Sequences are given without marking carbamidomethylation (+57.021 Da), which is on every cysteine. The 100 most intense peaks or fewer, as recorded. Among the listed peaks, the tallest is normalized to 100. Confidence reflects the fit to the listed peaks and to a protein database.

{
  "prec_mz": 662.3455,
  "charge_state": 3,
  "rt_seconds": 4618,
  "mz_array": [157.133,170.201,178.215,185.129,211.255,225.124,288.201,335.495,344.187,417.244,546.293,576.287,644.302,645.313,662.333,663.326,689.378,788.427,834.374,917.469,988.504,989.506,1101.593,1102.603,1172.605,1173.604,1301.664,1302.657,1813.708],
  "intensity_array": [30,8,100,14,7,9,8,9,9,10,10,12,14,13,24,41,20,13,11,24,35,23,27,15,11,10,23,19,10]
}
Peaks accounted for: y2 +LR = 288.201 | y3 +E = 417.244 | y4 +E = 546.293 | y5 +K[GG] = 788.427 | y6 +E = 917.469 | y7 +A = 988.504 | y8 +L = 1101.593 | y9 +A = 1172.605 | y10 +E = 1301.664 | b2 +AL = 185.129 | a2 = 157.133 | y7+i = 989.506 | y8+i = 1102.603 | y9+i = 1173.604 | y10+i = 1302.657
ID: ALEELQEALAEK[GG]EELR
How sure: confident, 99%
Modified residues: a diglycine remnant of ubiquitin on K12; Calculated mass: 1984.0113 Da; Precursor error: +1.7 ppm; Bond coverage: 10 of 15

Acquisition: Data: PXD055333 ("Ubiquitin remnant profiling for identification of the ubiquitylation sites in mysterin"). The sample was prepared from Homo sapiens. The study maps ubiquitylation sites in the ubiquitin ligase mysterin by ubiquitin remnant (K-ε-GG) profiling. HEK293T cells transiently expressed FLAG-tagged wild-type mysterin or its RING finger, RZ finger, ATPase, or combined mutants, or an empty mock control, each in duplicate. Sample details: strain: HEK293T; material: cells; genotype: mysterin RING finger mutant (H4014N) overexpression; extract: K-ε-GG ubiquitin remnant peptide enrichment. Digestion protease: trypsin. Precursors were fragmented using HCD; instrument: Orbitrap Fusion Lumos.